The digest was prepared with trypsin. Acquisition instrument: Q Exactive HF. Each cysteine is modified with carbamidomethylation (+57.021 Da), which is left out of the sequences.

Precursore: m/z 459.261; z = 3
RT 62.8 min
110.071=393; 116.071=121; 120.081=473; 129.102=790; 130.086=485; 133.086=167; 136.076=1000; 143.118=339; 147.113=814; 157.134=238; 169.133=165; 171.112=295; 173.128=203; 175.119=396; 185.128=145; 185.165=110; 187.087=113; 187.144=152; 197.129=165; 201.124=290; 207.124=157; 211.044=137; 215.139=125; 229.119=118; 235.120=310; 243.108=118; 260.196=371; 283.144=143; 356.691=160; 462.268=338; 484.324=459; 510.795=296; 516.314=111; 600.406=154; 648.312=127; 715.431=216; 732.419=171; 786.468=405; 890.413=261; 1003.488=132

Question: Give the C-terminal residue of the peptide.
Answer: That is lysine (K).

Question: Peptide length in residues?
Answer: Length: 14 residues.

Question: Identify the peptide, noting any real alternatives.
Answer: LGANPHAN(+0.98)GGLLLK (confidence 0.99)

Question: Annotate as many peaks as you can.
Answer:
m/z 147.113: y1+
m/z 129.102: y1-H2O+
m/z 130.086: y1-NH3+
m/z 786.468: y8+
m/z 110.071: Imm-H
m/z 260.196: y2+
m/z 143.118: a2+
m/z 462.268: y9++
m/z 235.120: int(PH)
m/z 510.795: y10++
m/z 171.112: b2+
m/z 890.413: b10+
m/z 715.431: y7+
m/z 207.124: int(PH-CO)
m/z 600.406: y6+
m/z 187.144: y3++
m/z 283.144: int(ANP)
m/z 1003.488: b11+
m/z 243.108: int(GAN)

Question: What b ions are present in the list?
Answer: b2, b10 and b11.